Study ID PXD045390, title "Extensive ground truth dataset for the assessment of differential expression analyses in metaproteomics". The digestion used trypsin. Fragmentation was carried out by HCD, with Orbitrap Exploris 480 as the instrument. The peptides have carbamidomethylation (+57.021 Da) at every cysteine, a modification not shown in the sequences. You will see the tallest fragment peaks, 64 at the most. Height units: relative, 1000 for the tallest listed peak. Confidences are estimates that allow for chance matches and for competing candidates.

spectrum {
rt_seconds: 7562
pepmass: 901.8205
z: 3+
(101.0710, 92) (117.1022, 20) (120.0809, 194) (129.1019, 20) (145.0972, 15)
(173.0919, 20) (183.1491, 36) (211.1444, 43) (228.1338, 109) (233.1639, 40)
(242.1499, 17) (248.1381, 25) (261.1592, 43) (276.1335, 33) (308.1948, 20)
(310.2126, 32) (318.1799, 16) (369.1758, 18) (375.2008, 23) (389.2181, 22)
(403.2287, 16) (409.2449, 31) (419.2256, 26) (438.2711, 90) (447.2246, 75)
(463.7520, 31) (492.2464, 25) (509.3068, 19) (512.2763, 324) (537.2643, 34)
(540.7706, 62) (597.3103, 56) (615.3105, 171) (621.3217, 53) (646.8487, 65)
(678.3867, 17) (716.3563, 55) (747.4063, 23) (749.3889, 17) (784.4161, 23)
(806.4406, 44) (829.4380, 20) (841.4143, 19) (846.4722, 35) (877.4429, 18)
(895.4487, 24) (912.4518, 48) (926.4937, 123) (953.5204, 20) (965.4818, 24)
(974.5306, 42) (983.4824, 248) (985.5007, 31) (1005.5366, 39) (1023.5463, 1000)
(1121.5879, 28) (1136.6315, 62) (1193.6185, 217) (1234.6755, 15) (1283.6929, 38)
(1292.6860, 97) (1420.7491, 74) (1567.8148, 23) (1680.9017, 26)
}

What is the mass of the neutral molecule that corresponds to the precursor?
The neutral mass is 2702.440 Da, from (m/z − 1.00728) × 3.

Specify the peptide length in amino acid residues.
Residues: 25.

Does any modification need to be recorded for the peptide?
None.

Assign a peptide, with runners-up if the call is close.
FLGEPAPEAAPIVQFLPPLTPDQQK, 99%

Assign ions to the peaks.
101.0710 is imm. Q, 120.0809 is imm. F, 129.1019 is y_1-H2O, 183.1491 is int(PI-CO), 211.1444 is int(PI), 228.1338 is int(VQ), 233.1639 is a_2, 248.1381 is int(QF-CO), 261.1592 is b_2, 276.1335 is int(QF), 308.1948 is int(LPP), 310.2126 is int(PIV), 318.1799 is b_3, 369.1758 is int(APEA), 375.2008 is int(VQF), 389.2181 is int(QFL), 403.2287 is y_3, 409.2449 is int(PPLT), 419.2256 is a_4, 438.2711 is int(PIVQ), 447.2246 is b_4, 463.7520 is y_8++, 512.2763 is y_9++, 537.2643 is int(PAPEAA), 597.3103 is b_6-H2O, 615.3105 is b_6, 621.3217 is int(PPLTPD), 716.3563 is y_6, 747.4063 is y_13-NH3++, 829.4380 is y_7, 841.4143 is b_8, 912.4518 is b_9, 926.4937 is y_8, 965.4818 is b_10-H2O, 983.4824 is b_10, 1005.5366 is y_9-H2O, 1023.5463 is y_9, 1136.6315 is y_10, 1193.6185 is b_12, 1283.6929 is y_11, 1292.6860 is b_13, 1420.7491 is b_14, 1567.8148 is b_15, 1680.9017 is b_16

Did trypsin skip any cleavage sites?
None.

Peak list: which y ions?
y3, y6, y7, y8, y9, y10 and y11.

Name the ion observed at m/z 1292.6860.
At m/z 1292.6860: b_13, corresponding to the first 13 residues (FLGEPAPEAAPIV), charge 1+.